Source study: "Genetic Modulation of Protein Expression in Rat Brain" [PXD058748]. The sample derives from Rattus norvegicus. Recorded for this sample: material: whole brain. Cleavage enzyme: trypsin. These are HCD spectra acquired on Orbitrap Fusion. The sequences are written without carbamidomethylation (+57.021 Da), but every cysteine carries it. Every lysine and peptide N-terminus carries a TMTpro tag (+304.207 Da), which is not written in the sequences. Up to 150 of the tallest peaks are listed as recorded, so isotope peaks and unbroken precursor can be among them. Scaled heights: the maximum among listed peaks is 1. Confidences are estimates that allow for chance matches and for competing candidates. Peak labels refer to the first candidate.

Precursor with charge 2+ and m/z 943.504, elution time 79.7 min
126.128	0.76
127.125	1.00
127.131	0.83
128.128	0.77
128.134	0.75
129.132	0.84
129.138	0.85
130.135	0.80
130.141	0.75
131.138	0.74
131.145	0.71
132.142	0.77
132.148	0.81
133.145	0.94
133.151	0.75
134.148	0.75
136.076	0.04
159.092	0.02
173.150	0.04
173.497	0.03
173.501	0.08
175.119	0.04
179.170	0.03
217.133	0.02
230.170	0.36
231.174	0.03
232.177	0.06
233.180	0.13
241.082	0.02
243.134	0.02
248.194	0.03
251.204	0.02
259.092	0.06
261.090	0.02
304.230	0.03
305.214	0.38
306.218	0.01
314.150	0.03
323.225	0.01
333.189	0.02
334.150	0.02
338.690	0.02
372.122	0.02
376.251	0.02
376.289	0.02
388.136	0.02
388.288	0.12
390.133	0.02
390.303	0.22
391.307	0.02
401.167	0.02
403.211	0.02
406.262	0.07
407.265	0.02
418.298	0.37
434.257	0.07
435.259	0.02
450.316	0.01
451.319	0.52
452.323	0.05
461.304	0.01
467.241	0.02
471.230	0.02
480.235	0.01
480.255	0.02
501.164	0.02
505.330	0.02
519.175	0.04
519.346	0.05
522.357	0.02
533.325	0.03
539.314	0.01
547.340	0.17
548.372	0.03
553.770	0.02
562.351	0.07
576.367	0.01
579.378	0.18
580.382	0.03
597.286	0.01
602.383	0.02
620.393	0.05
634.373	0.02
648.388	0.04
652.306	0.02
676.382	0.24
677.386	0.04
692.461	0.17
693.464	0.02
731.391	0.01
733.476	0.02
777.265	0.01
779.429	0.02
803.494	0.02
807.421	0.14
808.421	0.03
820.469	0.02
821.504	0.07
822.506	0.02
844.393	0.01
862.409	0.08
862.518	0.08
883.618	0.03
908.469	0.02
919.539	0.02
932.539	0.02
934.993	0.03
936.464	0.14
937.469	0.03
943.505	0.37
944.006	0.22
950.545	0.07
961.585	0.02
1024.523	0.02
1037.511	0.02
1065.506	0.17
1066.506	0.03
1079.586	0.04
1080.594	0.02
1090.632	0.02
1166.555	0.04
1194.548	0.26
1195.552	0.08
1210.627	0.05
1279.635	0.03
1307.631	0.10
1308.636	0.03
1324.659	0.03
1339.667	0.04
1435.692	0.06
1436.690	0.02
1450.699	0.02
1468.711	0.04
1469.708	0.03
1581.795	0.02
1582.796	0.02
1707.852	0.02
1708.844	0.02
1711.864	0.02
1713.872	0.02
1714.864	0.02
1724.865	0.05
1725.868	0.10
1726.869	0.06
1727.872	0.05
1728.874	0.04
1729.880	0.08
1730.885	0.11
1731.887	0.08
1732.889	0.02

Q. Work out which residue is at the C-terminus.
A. K = lysine.

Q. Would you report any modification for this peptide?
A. None.

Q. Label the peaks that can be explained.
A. 451.319 y1, 579.378 y2, 692.461 y3, 821.504 y4, 950.545 y5, 1079.586 y6, 1210.627 y7, 1339.667 y8, 1468.711 y9, 418.298 b1, 547.340 b2, 676.382 b3, 807.421 b4, 936.464 b5, 1065.506 b6, 1194.548 b7, 1307.631 b8, 1435.692 b9, 562.351 y2-NH3, 803.494 y4-H2O, 932.539 y5-H2O, 1450.699 y9-H2O, 390.303 a1, 519.346 a2, 648.388 a3, 779.429 a4, 908.469 a5, 1037.511 a6, 1166.555 a7, 1279.635 a8, 934.993 parent-NH3²⁺, 943.505 parent²⁺, 241.082 internal EE-H2O, 243.134 internal EL, 259.092 internal EE, 261.090 internal EM, 372.122 internal EEM-H2O, 388.136 internal EEE, 390.133 internal EEM, 519.175 internal EEME, 305.214 intact tag, 126.128 reporter, 127.125 reporter, 127.131 reporter, 128.128 reporter, 128.134 reporter, 129.132 reporter, 129.138 reporter, 130.135 reporter, 130.141 reporter, 131.138 reporter, 131.145 reporter, 132.142 reporter, 132.148 reporter, 133.145 reporter, 133.151 reporter, 134.148 reporter, 306.218 intact tag M+1, 391.307 a1 M+1, 452.323 y1 M+1, 580.382 y2 M+1, 677.386 b3 M+1, 693.464 y3 M+1, 808.421 b4 M+1, 822.506 y4 M+1, 937.469 b5 M+1, 944.006 parent²⁺ M+1, 1066.506 b6 M+1, 1080.594 y6 M+1, 1195.552 b7 M+1, 1308.636 b8 M+1, 1436.690 b9 M+1, 1469.708 y9 M+1

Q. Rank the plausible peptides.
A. IEEMEEELQK, probability 99%

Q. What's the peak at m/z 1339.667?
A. At m/z 1339.667 the ion is y8, which denotes the last 8 residues (EMEEELQK), charge 1+.

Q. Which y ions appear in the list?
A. y1, y2, y3, y4, y5, y6, y7, y8 and y9.

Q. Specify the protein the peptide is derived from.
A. MIA SH3 domain ER export factor 3 (Mia3, A0ABK0LMS4), residues 1639 to 1648.